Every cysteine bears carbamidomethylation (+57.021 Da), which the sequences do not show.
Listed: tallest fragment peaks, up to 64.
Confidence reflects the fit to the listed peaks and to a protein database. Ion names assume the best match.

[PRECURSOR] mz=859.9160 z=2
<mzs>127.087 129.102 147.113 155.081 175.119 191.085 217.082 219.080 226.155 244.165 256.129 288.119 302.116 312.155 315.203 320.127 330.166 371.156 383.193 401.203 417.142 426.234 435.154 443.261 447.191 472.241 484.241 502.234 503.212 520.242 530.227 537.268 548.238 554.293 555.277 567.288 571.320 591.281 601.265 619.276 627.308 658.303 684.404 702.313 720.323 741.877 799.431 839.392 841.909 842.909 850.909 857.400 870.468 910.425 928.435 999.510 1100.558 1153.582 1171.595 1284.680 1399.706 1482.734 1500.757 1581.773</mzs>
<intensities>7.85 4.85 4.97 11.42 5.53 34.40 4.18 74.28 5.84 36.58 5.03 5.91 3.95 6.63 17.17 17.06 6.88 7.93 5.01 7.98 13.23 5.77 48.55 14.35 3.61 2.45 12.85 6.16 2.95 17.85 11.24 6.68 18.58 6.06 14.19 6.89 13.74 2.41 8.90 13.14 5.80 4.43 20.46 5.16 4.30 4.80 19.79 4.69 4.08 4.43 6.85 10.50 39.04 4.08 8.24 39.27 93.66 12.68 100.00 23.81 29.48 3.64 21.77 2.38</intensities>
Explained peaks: 1171.595 is y11, 1100.558 is y10, 219.080 is b2, 435.154 is b4, 999.510 is y9, 870.468 is y8, 244.165 is y2, 191.085 is a2, 1399.706 is y13, 1284.680 is y12, 1500.757 is y14, 684.404 is y6, 799.431 is y7, 548.238 is b5, 520.242 is a5, 315.203 is y3, 320.127 is b3, 443.261 is y4, 555.277 is b6-CH4SO, 571.320 is y5, 417.142 is b4-H2O, 619.276 is b6, 484.241 is b5-CH4SO, 1153.582 is y11-H2O, 155.081 is b2-CH4SO, 530.227 is b5-H2O, 601.265 is b6-H2O, 401.203 is internal ATDL, 371.156 is b4-CH4SO, 330.166 is internal TDL, 850.909 is precursor-H2O 2+, 312.155 is internal TDL-H2O, 554.293 is y5-NH3, 288.119 is internal ATD, 226.155 is y2-H2O, 426.234 is y4-NH3, 702.313 is b7-H2O, 256.129 is b3-CH4SO, 147.113 is y1, 129.102 is y1-H2O, 741.877 is y14-H2O 2+, 720.323 is b7, 217.082 is internal TD, 302.116 is b3-H2O, 1482.734 is y14-H2O, 591.281 is a6
Top hit: M(+15.99)ATDLATEADIQQAPK, 99%
Mods: oxidation on M1; Theoretical neutral mass: 1717.8193 Da; Matched intensity: 90%; Cleavages seen: 14 of 15; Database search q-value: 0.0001; From protein: Translation initiation factor IF-3 (infC, P72874); Residues: 147-162; Species: Synechocystis sp.

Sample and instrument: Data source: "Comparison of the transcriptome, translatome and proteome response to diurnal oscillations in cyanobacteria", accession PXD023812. The sample derives from Synechocystis sp. PCC 6803 substr. GT-I. Conditions of this sample: strain: PCC 6803 substrain GT-I; material: cells; medium: BG-11; setting: turbidostat photobioreactor, artificial day-night light regime, 7% CO2. Digest: trypsin. MS instrument: Q Exactive HF | fragmentation: HCD.